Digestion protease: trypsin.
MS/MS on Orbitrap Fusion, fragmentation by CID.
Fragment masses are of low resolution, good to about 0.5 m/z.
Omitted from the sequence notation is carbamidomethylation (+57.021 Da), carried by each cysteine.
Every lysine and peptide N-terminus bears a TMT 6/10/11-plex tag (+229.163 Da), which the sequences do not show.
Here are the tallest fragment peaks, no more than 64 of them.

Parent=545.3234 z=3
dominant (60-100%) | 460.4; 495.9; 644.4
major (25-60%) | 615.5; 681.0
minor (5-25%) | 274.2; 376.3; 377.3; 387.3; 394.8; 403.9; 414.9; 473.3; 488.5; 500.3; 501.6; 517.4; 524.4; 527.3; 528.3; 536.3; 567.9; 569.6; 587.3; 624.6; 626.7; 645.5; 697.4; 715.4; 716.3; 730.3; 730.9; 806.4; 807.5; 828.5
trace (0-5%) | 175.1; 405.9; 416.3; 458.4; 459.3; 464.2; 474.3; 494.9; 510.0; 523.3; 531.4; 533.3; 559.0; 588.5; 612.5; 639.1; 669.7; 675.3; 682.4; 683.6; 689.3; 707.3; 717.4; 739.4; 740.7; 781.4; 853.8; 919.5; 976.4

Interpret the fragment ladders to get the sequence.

The uncharged mass of the precursor at m/z 545.3234 (3+) is 1632.948 Da.

y ions in order from the C-terminus, measured from water plus a proton (19.018):
y1 175.1: +156.1 = R
y2 274.2: +99.1 = V
y3 387.3: +113.1 = L/I
y4 500.3: +113.0 = L/I
y5 587.3: +87.0 = S
y6 644.4: +57.1 = G
y7 715.4: +71.0 = A
y8 828.5: +113.1 = L/I
Intact peptide (MH+) less the final y ion: 805.5 = a gap that this step does not resolve

Reading from the N-terminal end, the b series starts at a proton (1.007):
b? 707.3: +706.3 = a gap that this step does not resolve
b? 806.4: +99.1 = V
b? 919.5: +113.1 = L/I

So far the sequence reads [706.3]VLAGSLLVR, with masses in place of the unread parts. L is written for L/I.

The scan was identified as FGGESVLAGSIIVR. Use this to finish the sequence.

The gap of 706.3 is (tmt)-FGGES, calculated 706.349.
Calculated mass 1632.940 Da; observed 1632.948 Da.

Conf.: almost certain, 99%
Fragment ions: 495.9 b8++ | 460.4 b7++ | 644.4 y6 | 681.0 b12++ | 615.5 b11-H2O++ | 715.4 y7 | 645.5 y6 M+1 | 806.4 b6 | 524.4 b9++ | 387.3 y3 | 730.3 b13++ | 403.9 b6++ | 624.6 b11++ | 587.3 y5 | 274.2 y2 | 567.9 b10++ | 414.9 y8++ | 828.5 y8 | 500.3 y4 | 716.3 y7 M+1 | 473.3 b3-H2O | 807.5 b6 M+1 | 588.5 y5 M+1 | 175.1 y1 | 707.3 b5 | 464.2 y9++ | 919.5 b7 | 416.3 b2-H2O